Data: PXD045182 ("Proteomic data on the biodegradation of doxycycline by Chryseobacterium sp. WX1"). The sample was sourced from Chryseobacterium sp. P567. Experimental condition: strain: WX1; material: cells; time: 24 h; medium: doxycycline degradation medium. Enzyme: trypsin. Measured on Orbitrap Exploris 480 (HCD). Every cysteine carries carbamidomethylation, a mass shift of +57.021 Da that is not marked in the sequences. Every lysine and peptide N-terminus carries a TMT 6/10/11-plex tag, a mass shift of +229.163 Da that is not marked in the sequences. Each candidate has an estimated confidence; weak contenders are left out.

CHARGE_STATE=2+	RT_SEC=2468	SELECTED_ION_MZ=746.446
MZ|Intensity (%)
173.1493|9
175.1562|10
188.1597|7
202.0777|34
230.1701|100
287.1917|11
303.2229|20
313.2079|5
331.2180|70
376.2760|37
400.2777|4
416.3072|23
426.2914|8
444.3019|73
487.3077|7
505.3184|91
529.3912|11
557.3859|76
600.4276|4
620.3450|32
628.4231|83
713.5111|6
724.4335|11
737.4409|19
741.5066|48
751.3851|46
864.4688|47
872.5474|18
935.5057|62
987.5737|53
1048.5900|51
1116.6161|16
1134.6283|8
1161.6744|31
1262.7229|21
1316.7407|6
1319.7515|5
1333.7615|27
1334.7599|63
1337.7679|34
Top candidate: TILALMDEK
P(correct): 0.99
Modified residues: only the fixed ones | Molecular formula: C61[13C]8H120N12[15N]2O19S | Matched intensity: 80% | Cleavages seen: 8 of 8 | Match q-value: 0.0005 | Observed mass: 1490.877 Da | Residues the ladder does not order: none
Labelled peaks:
230.1701  whole tag
505.3184  y2
628.4231  b4
557.3859  b3
444.3019  b2
331.2180  b1
935.5057  y6
987.5737  b7
1048.5900  y7
741.5066  b5
864.4688  y5
751.3851  y4
376.2760  y1
620.3450  y3
1161.6744  y8
416.3072  a2
303.2229  a1
737.4409  precursor-H2O++
872.5474  b6
1116.6161  b8
529.3912  a3
426.2914  b2-H2O
487.3077  y2-H2O
713.5111  a5
600.4276  a4